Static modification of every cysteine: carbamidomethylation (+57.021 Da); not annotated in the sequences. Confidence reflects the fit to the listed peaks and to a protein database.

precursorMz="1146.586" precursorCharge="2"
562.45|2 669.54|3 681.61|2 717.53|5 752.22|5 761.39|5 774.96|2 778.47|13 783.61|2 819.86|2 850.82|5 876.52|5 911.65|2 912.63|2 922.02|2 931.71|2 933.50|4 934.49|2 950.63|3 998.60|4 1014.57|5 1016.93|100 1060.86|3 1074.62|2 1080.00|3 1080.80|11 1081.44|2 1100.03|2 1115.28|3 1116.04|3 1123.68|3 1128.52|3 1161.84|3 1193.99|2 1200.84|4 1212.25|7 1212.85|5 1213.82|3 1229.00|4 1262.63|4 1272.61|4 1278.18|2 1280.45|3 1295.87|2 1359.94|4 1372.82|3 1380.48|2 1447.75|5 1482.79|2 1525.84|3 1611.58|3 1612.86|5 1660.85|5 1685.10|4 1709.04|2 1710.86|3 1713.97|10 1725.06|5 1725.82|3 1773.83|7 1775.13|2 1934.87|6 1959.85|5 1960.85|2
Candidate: M[Oxidation]LPPILETTSLFGN[Deamidated]ELWWK (confident, 98%)
Chemical formula: C109H162N22O30S; Calculated mass: 2291.1548 Da; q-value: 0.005; Measured neutral mass: 2291.157 Da; Residues the ladder does not order: M1-L2, P3-I5, T9-L11, W18-K19
Explained peaks: y17(2+) at 1016.93, y8 at 1080.80, b16 at 1773.83, y14 at 1725.06, y5 at 761.39, y6 at 876.52, b15 at 1660.85, b11 at 1212.85, b17 at 1959.85, y7 at 933.50, b12 at 1359.94, y10-H2O at 1262.63, b11+i at 1213.82, b8 at 911.65, b6 at 681.61, y12 at 1482.79, y7+i at 934.49, b17+i at 1960.85

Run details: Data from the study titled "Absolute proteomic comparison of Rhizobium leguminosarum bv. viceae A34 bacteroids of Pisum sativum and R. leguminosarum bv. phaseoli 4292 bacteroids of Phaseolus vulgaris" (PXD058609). Bacteroid proteomes of near isogenic Rhizobium leguminosarum strains were compared between pea nodules (bv. viciae A34) and common bean nodules (bv. phaseoli 4292). Absolute protein abundance was measured with a Hi3 spike-in standard, using three biological replicates each run three times. Conditions of this sample: material: root nodule bacteroids. Proteins were subjected to digestion with trypsin. Mass spectrometer LTQ Orbitrap, fragmentation CID. Expect fragment mass errors of up to 0.5 m/z.